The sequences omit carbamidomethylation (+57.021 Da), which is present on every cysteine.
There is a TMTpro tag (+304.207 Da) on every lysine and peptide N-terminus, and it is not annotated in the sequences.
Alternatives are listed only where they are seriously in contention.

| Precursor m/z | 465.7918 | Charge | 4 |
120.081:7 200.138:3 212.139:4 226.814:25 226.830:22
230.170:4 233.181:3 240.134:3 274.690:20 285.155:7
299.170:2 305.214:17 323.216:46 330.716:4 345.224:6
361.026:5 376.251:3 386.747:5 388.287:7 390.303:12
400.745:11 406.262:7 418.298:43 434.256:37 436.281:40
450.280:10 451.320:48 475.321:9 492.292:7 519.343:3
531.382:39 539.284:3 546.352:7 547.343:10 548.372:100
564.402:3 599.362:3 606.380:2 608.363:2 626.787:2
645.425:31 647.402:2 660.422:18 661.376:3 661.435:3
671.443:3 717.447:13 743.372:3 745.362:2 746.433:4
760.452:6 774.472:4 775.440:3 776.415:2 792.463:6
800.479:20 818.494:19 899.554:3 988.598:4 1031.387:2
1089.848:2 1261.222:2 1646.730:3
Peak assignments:
- 451.320: y1
- 548.372: y2
- 274.690: y2^2
- 645.425: y3
- 323.216: y3^2
- 418.298: b1
- 531.382: b2
- 660.422: b3
- 717.447: b4
- 818.494: b5
- 988.598: b7
- 800.479: b5-18
- 899.554: b6-18
- 390.303: a1
- 285.155: VAN internal
- 299.170: ANL internal
- 305.214: intact tag
Best hit: ILEGTVANLPPK - 99%
Precursor mass error: +0.2 ppm | Matched intensity: 59% | Backbone bonds with an ion: 9 of 11 | Protein: ATP-dependent Clp protease ATP-binding subunit ClpX (clpX, Q6MH12) | Position in protein: 214-225 | Species: Bdellovibrio bacteriovorus | Neutral mass: 1859.138 Da | Residues whose order the peaks leave open: V6-A7, N8-L9

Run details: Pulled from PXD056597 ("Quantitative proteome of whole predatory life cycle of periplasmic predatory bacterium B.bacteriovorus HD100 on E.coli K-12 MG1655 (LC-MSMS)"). The sample was prepared from Bdellovibrio bacteriovorus HD100. Sample details: strain: HD100 and K-12 MG1655; material: cell pellet; genotype: wild type; medium: Ca/HEPES buffer. Proteins were digested with trypsin. The instrument in this experiment was Orbitrap Fusion Lumos.